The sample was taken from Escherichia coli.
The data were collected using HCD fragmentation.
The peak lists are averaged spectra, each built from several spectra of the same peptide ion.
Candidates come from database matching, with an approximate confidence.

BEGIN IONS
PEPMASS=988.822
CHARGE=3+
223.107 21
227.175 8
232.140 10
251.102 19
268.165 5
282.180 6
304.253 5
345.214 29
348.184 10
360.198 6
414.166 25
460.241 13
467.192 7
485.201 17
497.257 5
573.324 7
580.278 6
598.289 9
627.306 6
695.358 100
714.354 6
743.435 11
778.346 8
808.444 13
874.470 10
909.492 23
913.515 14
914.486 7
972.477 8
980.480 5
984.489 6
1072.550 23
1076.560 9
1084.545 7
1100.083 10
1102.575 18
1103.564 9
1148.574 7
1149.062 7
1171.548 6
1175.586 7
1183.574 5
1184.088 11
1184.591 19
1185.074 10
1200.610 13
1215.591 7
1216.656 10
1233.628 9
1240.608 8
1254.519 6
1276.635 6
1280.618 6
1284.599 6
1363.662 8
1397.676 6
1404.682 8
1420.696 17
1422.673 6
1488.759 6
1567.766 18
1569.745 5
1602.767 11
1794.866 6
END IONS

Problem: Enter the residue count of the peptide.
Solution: It has 25 residues.

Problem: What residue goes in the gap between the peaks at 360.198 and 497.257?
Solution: The difference is 137.059, which corresponds to histidine (H), residue mass 137.059.

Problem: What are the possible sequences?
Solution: SYYALAESVK(cm)NIFGYQYTIPTHQGR (prob. 99%)

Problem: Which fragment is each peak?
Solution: 232.140 is y2 | 360.198 is y3 | 497.257 is y4 | 695.358 is y6 | 348.184 is y6^2 | 808.444 is y7 | 909.492 is y8 | 1072.550 is y9 | 1200.610 is y10 | 1363.662 is y11 | 1420.696 is y12 | 1567.766 is y13 | 1794.866 is y15 | 1148.574 is y19^2 | 1240.608 is y21^2 | 251.102 is b2 | 414.166 is b3 | 485.201 is b4 | 598.289 is b5 | 1284.599 is b11 | 1397.676 is b12 | 1184.088 is b20^2 | 1183.574 is y10-NH3 | 467.192 is b4-H2O | 580.278 is b5-H2O | 1175.586 is b20-NH3^2 | 223.107 is a2 | 1149.062 is y19^2 iso1 | 1184.591 is b20^2 iso1 | 1185.074 is b20^2 iso2